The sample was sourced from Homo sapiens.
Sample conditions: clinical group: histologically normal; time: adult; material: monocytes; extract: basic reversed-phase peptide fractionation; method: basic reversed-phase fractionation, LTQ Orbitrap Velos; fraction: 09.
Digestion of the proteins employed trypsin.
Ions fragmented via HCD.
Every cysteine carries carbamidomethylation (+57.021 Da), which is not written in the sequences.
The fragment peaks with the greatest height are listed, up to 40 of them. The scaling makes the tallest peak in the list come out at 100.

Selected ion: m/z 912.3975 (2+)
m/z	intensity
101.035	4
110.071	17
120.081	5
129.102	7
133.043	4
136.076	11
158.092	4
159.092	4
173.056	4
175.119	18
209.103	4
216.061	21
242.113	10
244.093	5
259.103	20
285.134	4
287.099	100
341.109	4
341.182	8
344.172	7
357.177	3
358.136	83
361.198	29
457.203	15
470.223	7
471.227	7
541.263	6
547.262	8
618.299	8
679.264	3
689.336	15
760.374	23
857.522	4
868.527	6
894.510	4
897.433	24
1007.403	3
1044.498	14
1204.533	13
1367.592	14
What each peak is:
m/z 287.099: b3+
m/z 358.136: b4+
m/z 361.198: y2+
m/z 897.433: y8+
m/z 760.374: y7+
m/z 216.061: b2+
m/z 259.103: a3+
m/z 175.119: y1+
m/z 110.071: imm(H)
m/z 457.203: b5+
m/z 689.336: y6+
m/z 1367.592: y11+
m/z 1044.498: y9+
m/z 1204.533: y10+
m/z 136.076: imm(Y)
m/z 547.262: y4+
m/z 618.299: y5+
m/z 344.172: y2-NH3+
m/z 120.081: imm(F)
m/z 159.092: imm(W)
m/z 209.103: HA internal
m/z 285.134: FH internal
m/z 158.092: y1-NH3+
m/z 133.043: imm(C(cam))
m/z 101.035: b1+
m/z 357.177: DAAV internal
Suggested sequence: [Carbamyl]-GDAAVYCFHAAAGEWR, probability 99%
Molecular formula: C80H110N24O24S
Share of listed intensity explained: 86%
Bonds covered: 14 of 15
Source protein: Kelch repeat and BTB domain-containing protein 11 (KBTBD11, O94819)
Residues: 323-338
Stretches of unproven order: G13-E14